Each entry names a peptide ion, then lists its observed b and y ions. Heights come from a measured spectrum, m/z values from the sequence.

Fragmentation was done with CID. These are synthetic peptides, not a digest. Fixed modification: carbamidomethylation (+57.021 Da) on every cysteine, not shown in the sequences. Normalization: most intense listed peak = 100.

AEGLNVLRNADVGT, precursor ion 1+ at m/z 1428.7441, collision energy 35
485.235: 1% (b5)
584.304: 1% (b6)
697.388: 1% (b7)
732.363: 1% (y7)
845.448: 1% (y8)
853.489: 3% (b8)
944.516: 1% (y9)
967.532: 3% (b9)
1038.569: 2% (b10)
1058.559: 1% (y10)
1153.596: 100% (b11)
1171.643: 1% (y11)
1228.664: 31% (y12)
1252.664: 4% (b12)
1309.686: 5% (b13)
1357.707: 1% (y13)

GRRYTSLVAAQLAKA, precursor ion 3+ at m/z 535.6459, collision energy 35
214.130: 1% (b2)
218.150: 13% (y2)
267.151: 1% (b4++)
289.187: 2% (y3)
301.187: 1% (y6++)
361.191: 1% (b6++)
370.231: 5% (b3)
386.240: 1% (y8++)
402.271: 4% (y4)
467.267: 5% (b8++)
486.298: 7% (y10++)
530.330: 1% (y5)
538.304: 1% (b10++)
601.367: 3% (y6)
602.333: 52% (b11++)
618.353: 1% (y12++)
634.342: 1% (b5)
658.875: 39% (b12++)
672.404: 4% (y7)
694.394: 100% (b13++)
696.404: 3% (y13++)
721.374: 2% (b6)
758.441: 10% (b14++)
771.472: 2% (y8)
774.454: 1% (y14++)
834.458: 2% (b7)
884.556: 2% (y9)
933.526: 1% (b8)
971.588: 2% (y10)
1004.564: 1% (b9)
1072.636: 1% (y11)
1075.601: 1% (b10)
1203.659: 1% (b11)
1235.699: 1% (y12)

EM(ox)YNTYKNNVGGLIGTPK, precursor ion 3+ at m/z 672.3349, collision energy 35
244.166: 2% (y2)
258.163: 1% (y5++)
277.085: 1% (b2)
314.705: 1% (y6++)
343.216: 1% (y7++)
345.213: 3% (y3)
371.727: 1% (y8++)
402.235: 4% (y4)
421.261: 1% (y9++)
440.149: 1% (b3)
473.702: 1% (b7++)
478.282: 1% (y10++)
515.319: 10% (y5)
530.724: 1% (b8++)
535.304: 1% (y11++)
554.192: 1% (b4)
587.745: 5% (b9++)
599.351: 5% (y12++)
628.403: 56% (y6)
637.280: 17% (b10++)
655.239: 6% (b5)
665.790: 1% (b11++)
680.883: 1% (y13++)
685.424: 11% (y7)
694.301: 1% (b12++)
731.407: 4% (y14++)
742.446: 100% (y8)
750.843: 3% (b13++)
788.428: 4% (y15++)
807.385: 3% (b14++)
818.303: 4% (b6)
835.896: 3% (b15++)
841.514: 5% (y9)
869.960: 13% (y16++)
886.420: 2% (b16++)
943.477: 1% (y17++)
946.398: 1% (b7)
955.557: 1% (y10)
1060.440: 1% (b8)
1069.600: 1% (y11)
1174.483: 1% (b9)
1197.695: 1% (y12)
1273.552: 1% (b10)
1360.758: 1% (y13)
1387.595: 1% (b12)

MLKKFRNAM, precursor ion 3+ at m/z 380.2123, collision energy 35
150.058: 3% (y1)
187.117: 1% (b3++)
221.095: 1% (y2)
245.132: 2% (b2)
246.123: 1% (y4++)
251.165: 1% (b4++)
319.658: 1% (y5++)
324.699: 1% (b5++)
335.138: 1% (y3)
373.227: 1% (b3)
383.705: 1% (y6++)
447.753: 35% (y7++)
459.771: 2% (b7++)
491.239: 1% (y4)
495.289: 14% (b8++)
501.322: 1% (b4)
504.295: 100% (y8++)
638.308: 3% (y5)
648.390: 1% (b5)
766.403: 4% (y6)
894.498: 1% (y7)

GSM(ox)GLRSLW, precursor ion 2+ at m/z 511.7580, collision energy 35
145.061: 1% (b2)
205.097: 43% (y1)
281.161: 1% (y4++)
292.096: 2% (b3)
309.655: 1% (b6++)
318.181: 4% (y2)
337.703: 1% (y5++)
349.118: 2% (b4)
353.171: 1% (b7++)
366.214: 1% (y6++)
405.213: 3% (y3)
409.713: 14% (b8++)
439.731: 36% (y7++)
462.202: 7% (b5)
483.247: 3% (y8++)
561.314: 18% (y4)
618.303: 12% (b6)
674.398: 7% (y5)
705.335: 5% (b7)
731.420: 21% (y6)
818.419: 100% (b8)
878.455: 2% (y7)

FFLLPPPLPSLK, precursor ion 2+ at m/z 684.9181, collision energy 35
260.197: 1% (y2)
295.144: 10% (b2)
327.713: 1% (y6++)
347.229: 1% (y3)
376.239: 1% (y7++)
408.228: 34% (b3)
424.766: 6% (y8++)
444.282: 2% (y4)
481.308: 1% (y9++)
521.312: 29% (b4)
557.366: 1% (y5)
611.384: 1% (y11++)
618.365: 1% (b5)
654.419: 1% (y6)
715.418: 1% (b6)
751.471: 3% (y7)
812.471: 1% (b7)
848.524: 100% (y8)
925.555: 2% (b8)
961.608: 5% (y9)
1022.607: 1% (b9)
1074.692: 2% (y10)
1109.639: 1% (b10)
1222.723: 1% (b11)

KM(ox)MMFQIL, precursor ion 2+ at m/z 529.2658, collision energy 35
245.186: 10% (y2)
276.138: 2% (b2)
343.147: 1% (b5++)
373.245: 4% (y3)
407.176: 18% (b6++)
407.178: 18% (b3)
463.718: 100% (b7++)
520.313: 13% (y4)
538.219: 5% (b4)
651.353: 1% (y5)
685.287: 8% (b5)
782.394: 1% (y6)
813.346: 39% (b6)
926.430: 14% (b7)
929.429: 1% (y7)

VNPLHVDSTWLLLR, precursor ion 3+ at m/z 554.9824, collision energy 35
175.119: 1% (y1)
201.147: 1% (y3++)
214.119: 8% (b2)
257.689: 1% (y4++)
281.161: 1% (b5++)
288.203: 3% (y2)
311.171: 1% (b3)
330.695: 1% (b6++)
350.729: 4% (y5++)
388.208: 1% (b7++)
401.253: 11% (y6++)
401.287: 11% (y3)
424.255: 1% (b4)
431.725: 1% (b8++)
444.769: 1% (y7++)
482.248: 2% (b9++)
502.282: 1% (y8++)
514.371: 11% (y4)
561.314: 1% (b5)
575.288: 5% (b10++)
620.346: 1% (y10++)
631.830: 6% (b11++)
660.383: 1% (b6)
688.372: 3% (b12++)
700.450: 6% (y5)
725.414: 100% (y12++)
775.410: 1% (b7)
782.436: 5% (y13++)
801.498: 1% (y6)
862.442: 1% (b8)
888.530: 1% (y7)
963.489: 2% (b9)
1003.557: 1% (y8)
1102.625: 1% (y9)
1149.569: 1% (b10)
1239.684: 1% (y10)
1262.653: 1% (b11)

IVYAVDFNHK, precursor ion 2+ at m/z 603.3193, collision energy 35
213.160: 10% (b2)
284.172: 3% (y2)
330.659: 1% (y5++)
376.223: 10% (b3)
380.193: 4% (y6++)
398.215: 3% (y3)
415.711: 3% (y7++)
447.260: 12% (b4)
497.243: 100% (y8++)
530.267: 1% (b9++)
545.283: 22% (y4)
546.329: 21% (b5)
546.777: 21% (y9++)
660.310: 28% (y5)
661.356: 14% (b6)
759.378: 33% (y6)
808.424: 1% (b7)
830.416: 25% (y7)
922.467: 1% (b8)
993.479: 52% (y8)
1059.526: 4% (b9)
1092.547: 1% (y9)